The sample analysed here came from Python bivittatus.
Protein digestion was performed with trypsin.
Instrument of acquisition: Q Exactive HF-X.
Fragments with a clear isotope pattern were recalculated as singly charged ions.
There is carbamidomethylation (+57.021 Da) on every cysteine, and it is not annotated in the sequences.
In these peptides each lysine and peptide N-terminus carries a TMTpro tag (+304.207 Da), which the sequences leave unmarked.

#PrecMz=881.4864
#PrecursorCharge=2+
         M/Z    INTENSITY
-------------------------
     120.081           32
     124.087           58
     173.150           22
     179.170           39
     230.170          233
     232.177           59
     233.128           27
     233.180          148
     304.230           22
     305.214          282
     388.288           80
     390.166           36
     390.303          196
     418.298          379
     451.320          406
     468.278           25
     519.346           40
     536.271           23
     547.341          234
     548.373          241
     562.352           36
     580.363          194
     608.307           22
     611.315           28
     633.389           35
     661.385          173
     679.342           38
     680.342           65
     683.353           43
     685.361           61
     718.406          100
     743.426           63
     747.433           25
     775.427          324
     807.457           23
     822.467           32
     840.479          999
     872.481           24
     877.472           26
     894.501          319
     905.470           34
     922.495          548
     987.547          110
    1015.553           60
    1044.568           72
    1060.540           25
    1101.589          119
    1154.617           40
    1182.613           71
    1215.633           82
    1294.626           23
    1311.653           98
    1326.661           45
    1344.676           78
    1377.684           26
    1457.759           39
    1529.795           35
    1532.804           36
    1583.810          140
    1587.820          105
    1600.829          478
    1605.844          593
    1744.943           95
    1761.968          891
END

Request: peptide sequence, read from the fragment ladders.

Charge 2+ and m/z 881.4864 put the neutral mass of the precursor at 1760.958 Da.

The y ladder begins at 19.018 (water plus a proton) and is read from the C-terminus:
y1 451.320: +432.302 = K(+304.21)
y2 580.363: +129.043 = E
y3 743.426: +163.063 = Y
y4 840.479: +97.053 = P
y5 987.547: +147.068 = F
y6 1044.568: +57.021 = G
y7 1101.589: +57.021 = G
y8 1215.633: +114.044 = N
y9 1344.676: +129.043 = E
MH+ - last y ion: 417.29 = L/I with the terminal +304.21

b ladder, read from the N-terminal end, beginning with a proton (1.007):
b1 418.298: +417.291 = L/I with the terminal +304.21
b2 547.341: +129.043 = E
b3 661.385: +114.044 = N
b4 718.406: +57.021 = G
b5 775.427: +57.021 = G
b6 922.495: +147.068 = F
b8 1182.613: +260.118 = a gap that could be L/I + M(+15.99), or P + Y
b9 1311.653: +129.040 = E
Gap between the last b ion and the whole peptide (MH+, less water): 432.30 = K(+304.21)

The matched sequence, LENGGFPYEK, has a theoretical mass of 1760.959 Da. Telling L from I takes more than these masses.

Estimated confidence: near certain
Fragment matches: 451.320 y1, 580.363 y2, 743.426 y3, 840.479 y4, 987.547 y5, 1044.568 y6, 1101.589 y7, 1215.633 y8, 1344.676 y9, 418.298 b1, 547.341 b2, 661.385 b3, 718.406 b4, 775.427 b5, 922.495 b6, 1182.613 b8, 1311.653 b9, 562.352 y2-H2O, 822.467 y4-H2O, 1326.661 y9-H2O, 905.470 b6-NH3, 1294.626 b9-NH3, 390.303 a1, 519.346 a2, 633.389 a3, 747.433 a5, 894.501 a6, 1154.617 a8, 872.481 parent-H2O 2+, 1761.968 parent, 390.166 internal-PYE, 120.081 imm(F), 305.214 tag ion